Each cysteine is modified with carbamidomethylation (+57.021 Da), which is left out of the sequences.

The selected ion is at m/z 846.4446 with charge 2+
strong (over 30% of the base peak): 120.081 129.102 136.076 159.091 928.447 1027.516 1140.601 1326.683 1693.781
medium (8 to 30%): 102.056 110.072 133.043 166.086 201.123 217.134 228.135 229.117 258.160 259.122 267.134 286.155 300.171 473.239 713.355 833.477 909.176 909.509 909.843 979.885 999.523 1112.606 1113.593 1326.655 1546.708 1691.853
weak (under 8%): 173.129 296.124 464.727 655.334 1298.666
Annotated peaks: 166.086 -> y1 +F, 267.134 -> y2 +T, 228.135 -> b2 +NL, 713.355 -> b6, 928.447 -> b9 +GSA, 464.727 -> b9++, 1027.516 -> b10 +V, 1140.601 -> b11 +I, 1326.683 -> b12 +W, 655.334 -> b12-NH3++, 999.523 -> a10, 1112.606 -> a11, 173.129 -> int VT-CO, 201.123 -> int VT, 258.160 -> int WV-CO, 286.155 -> int WV, 300.171 -> int IW, 120.081 -> immonium F, 159.091 -> immonium W
Assignment: NLVRDDGSAVIWVTF
How sure: very strong
Elemental formula: C77H118N20O23 | Calculated mass: 1690.8679 Da | Mass error: +4.0 ppm | Explained intensity: 58% | Protein match: Coactosin-like protein (Cotl1, Q9CQI6) | Position in protein: 15-29 | Organism: Mus musculus | Neutral mass: 1690.875 Da

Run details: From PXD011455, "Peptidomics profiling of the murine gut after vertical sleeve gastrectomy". The analysed material came from Mus musculus. Recorded for this sample: extract: 80% acetonitrile supernatant, HLB solid phase extraction, reduced and alkylated peptides. Digestion protocol: none (no protease). Which instrument? Q Exactive.